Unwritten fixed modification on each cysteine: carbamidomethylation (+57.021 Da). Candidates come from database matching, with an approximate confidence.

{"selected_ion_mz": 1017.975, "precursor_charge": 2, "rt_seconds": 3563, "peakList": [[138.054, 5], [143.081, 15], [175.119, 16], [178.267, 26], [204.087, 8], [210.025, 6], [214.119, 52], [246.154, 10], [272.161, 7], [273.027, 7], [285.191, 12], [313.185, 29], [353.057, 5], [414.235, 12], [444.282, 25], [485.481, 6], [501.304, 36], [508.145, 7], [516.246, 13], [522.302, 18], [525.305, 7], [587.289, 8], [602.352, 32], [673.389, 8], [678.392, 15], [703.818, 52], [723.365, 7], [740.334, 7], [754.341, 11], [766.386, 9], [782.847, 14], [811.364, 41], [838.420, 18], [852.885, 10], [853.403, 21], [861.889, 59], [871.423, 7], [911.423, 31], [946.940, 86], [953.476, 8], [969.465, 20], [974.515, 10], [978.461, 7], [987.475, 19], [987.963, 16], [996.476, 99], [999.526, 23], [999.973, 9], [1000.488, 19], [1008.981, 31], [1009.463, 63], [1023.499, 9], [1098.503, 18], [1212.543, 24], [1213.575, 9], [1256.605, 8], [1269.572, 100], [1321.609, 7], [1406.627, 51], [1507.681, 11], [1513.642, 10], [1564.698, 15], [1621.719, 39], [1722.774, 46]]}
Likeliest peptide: (+43.01)-VAVTGGTHGNEMCGVYLAR
Est. probability: 90%
Theoretical neutral mass: 2033.9411 Da; Bond coverage: 16 of 18; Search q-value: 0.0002; From protein: N-acyl-aromatic-L-amino acid amidohydrolase (carboxylate-forming) (Acy3, Q91XE4); Location: 14-32; Taxon: Mus musculus; Stretches of unproven order: G14-V15, Y16-L17
Interpreted peaks:
b1	143.081
y1	175.119
b2	214.119
y2	246.154
int AVT	272.161
a3	285.191
b3	313.185
b4	414.235
y4	522.302
y6	678.392
y12^2+	703.818
y13^2+	754.341
b8	766.386
y14^2+	782.847
y15^2+	811.364
y7	838.420
y16-H2O^2+	852.885
y16^2+	861.889
y17^2+	911.423
y18^2+	946.940
y8	969.465
prec-H2O^2+	1008.981
prec-NH3^2+	1009.463
y9	1098.503
y10	1212.543
y11	1269.572
y12	1406.627
y13	1507.681
b15	1513.642
y14	1564.698
y15	1621.719
y16	1722.774

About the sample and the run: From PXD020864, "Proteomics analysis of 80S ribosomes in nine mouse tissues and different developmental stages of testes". Taxon: Mus musculus. Sample details: material: kidney; time: adult; extract: 80S ribosome (monosome) proteins. Digestion was done with trypsin. Fragmentation by HCD; spectra measured on Orbitrap Fusion Lumos.